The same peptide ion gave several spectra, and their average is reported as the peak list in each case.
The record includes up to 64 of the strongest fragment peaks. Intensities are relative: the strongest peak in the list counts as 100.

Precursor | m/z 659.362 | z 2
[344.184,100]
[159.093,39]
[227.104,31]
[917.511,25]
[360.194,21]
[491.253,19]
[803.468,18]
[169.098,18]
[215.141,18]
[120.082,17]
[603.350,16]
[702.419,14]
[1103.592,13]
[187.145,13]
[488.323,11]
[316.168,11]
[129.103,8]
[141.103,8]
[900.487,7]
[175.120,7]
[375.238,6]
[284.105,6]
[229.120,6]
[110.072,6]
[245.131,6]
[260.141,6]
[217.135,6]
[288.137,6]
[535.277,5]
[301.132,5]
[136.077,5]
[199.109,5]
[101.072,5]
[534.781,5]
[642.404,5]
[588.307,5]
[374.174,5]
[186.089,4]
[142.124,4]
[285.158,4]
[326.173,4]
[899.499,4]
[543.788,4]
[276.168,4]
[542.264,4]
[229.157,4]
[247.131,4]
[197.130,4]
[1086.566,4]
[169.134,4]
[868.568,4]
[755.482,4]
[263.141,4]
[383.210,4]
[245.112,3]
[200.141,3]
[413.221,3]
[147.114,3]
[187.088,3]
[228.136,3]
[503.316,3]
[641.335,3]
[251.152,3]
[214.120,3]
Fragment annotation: y1 = 175.120, y2 = 276.168, y3 = 375.238, y4 = 488.323, y5 = 603.350, y6 = 702.419, y7 = 803.468, y8 = 917.511, y9 = 1103.592, b2 = 215.141, y8-H2O = 899.499, y8-NH3 = 900.487, y9-NH3 = 1086.566, y9-NH3^2 = 543.788, b2-H2O = 197.130, b3-H2O = 383.210, a2 = 187.145, imm. W = 159.093
Peptide matches:
- LTWNTVDIVTR, confident

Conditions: The sample was sourced from Escherichia coli. For these spectra the fragmentation method was HCD.